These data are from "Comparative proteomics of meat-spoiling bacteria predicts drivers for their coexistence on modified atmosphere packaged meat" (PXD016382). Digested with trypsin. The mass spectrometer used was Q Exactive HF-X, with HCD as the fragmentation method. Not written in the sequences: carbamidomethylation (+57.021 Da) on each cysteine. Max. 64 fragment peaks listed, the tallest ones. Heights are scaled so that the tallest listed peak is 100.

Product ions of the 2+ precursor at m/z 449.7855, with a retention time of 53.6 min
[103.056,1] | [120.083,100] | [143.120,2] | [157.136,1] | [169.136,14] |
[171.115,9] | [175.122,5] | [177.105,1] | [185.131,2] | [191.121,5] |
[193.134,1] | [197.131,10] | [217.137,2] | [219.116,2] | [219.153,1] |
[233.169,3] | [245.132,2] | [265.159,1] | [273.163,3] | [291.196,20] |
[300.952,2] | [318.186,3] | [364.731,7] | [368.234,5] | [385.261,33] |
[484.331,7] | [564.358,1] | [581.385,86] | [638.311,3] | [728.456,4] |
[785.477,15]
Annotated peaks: 175.122 y1 +R, 385.261 y3 +PI, 484.331 y4 +V, 581.385 y5 +P, 291.196 y5++, 728.456 y6 +F, 364.731 y6++, 785.477 y7 +G, 171.115 b2 +LG, 318.186 b3 +F, 368.234 y3-NH3, 564.358 y5-NH3, 143.120 a2, 169.136 internal-PV-CO, 197.131 internal-PV, 217.137 internal-FP-CO, 245.132 internal-FP, 120.083 Imm-F
Best candidate: LGFPVPIR, 0.99
Elemental formula: C44H71N11O9 | Explained intensity: 92% | Cleavages seen: 6 of 7 | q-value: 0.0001 | Measured neutral mass: 897.556 Da | Order not shown by the fragments: P6-I7